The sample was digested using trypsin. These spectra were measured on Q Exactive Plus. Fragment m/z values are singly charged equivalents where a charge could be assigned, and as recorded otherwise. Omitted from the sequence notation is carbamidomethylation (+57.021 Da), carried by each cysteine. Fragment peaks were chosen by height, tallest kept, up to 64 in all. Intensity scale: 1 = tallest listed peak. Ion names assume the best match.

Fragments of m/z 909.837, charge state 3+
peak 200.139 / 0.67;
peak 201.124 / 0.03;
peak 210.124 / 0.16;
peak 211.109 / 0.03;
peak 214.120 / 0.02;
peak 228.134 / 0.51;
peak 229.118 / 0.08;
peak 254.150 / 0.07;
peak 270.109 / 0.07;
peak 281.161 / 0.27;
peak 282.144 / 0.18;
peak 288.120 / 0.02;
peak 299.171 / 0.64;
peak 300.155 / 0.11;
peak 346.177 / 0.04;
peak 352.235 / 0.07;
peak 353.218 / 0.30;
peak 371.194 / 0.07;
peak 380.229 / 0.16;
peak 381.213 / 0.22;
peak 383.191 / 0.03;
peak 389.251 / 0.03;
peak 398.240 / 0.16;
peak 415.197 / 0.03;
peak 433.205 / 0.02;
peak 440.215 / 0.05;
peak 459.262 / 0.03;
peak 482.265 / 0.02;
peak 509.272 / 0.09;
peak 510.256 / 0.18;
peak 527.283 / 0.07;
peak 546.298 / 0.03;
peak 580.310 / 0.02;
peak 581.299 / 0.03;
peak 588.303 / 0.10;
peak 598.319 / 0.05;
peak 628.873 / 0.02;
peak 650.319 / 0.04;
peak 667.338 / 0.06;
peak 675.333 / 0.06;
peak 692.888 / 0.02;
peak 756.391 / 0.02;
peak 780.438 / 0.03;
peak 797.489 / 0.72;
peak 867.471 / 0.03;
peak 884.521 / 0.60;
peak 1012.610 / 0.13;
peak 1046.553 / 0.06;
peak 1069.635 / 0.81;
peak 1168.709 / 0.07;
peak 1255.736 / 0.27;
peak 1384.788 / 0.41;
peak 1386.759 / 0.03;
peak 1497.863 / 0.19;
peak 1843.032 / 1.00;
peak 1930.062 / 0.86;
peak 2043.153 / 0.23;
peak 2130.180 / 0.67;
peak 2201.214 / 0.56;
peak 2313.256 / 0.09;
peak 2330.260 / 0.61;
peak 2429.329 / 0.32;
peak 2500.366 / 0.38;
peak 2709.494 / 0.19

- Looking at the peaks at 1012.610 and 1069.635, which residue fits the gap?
  Peak-to-peak difference 57.025; matches glycine (G), residue mass 57.021.

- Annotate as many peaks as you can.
  1843.032	y17
1930.062	y18
1069.635	y10
797.489	y7
2130.180	y20
200.139	a2
299.171	b3
2330.260	y22
884.521	y8
2201.214	y21
228.134	b2
1384.788	y13
2500.366	y24
2429.329	y23
281.161	b3-H2O
1255.736	y12
2043.153	y19
381.213	b4-NH3
1497.863	y14
282.144	b3-NH3
510.256	b5-NH3
398.240	b4
380.229	b4-H2O
210.124	b2-H2O
1012.610	y9
300.155	int AVE
588.303	int PTFIE
509.272	b5-H2O
229.118	int VE
527.283	b5
1168.709	y11
371.194	int AVEA
270.109	int EAS-H2O
667.338	b7-H2O
675.333	int PTFIES
598.319	b6
346.177	int PTF
201.124	int SI
581.299	b6-NH3
383.191	int SPPT
211.109	b2-NH3
389.251	y3
459.262	int PTFI
288.120	int EAS
580.310	b6-H2O
692.888	y13++
433.205	int SPTF

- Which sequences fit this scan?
  QVAVEASISPTFIESVGKSPPTLTIR
Certainty: firm

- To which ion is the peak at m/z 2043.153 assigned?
  You are looking at y19 at m/z 2043.153, which corresponds to the last 19 residues (ISPTFIESVGKSPPTLTIR), charge 1+.

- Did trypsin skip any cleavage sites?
  The count is 1, after K18.

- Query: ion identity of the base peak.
  The identity of the m/z 1843.032 peak is y17: the last 17 residues (PTFIESVGKSPPTLTIR), charge 1+.

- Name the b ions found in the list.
  b2, b3, b4, b5 and b6.